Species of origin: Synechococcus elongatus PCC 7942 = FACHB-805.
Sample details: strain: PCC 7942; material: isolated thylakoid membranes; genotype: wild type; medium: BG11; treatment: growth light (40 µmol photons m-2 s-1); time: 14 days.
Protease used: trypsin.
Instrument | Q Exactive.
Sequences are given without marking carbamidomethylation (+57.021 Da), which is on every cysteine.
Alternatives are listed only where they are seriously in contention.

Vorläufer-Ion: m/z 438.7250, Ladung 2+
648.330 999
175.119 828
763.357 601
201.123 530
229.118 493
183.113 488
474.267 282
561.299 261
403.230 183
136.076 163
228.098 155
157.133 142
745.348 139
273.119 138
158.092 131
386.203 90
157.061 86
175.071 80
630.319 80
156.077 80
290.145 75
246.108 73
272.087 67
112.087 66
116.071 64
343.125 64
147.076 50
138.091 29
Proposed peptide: LDSSALDR - very high
Modifications: none
Theoretical neutral mass: 875.4349 Da
Share of listed intensity explained: 83%
Bonds covered: 7 of 7
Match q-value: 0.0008
Protein's organism: Synechococcus sp.
Stretches of unproven order: none
Fragment ions: Imm-R-17 at 112.087, int. SS-28 at 147.076, int. SS-18 at 157.061, y1-17 at 158.092, int. SS at 175.071, y1 at 175.119, a2 at 201.123, int. SSA-18 at 228.098, b2 at 229.118, int. SSA at 246.108, y2-17 at 273.119, y2 at 290.145, y3-17 at 386.203, y3 at 403.230, y4 at 474.267, y5 at 561.299, y6-18 at 630.319, y6 at 648.330, y7-18 at 745.348, y7 at 763.357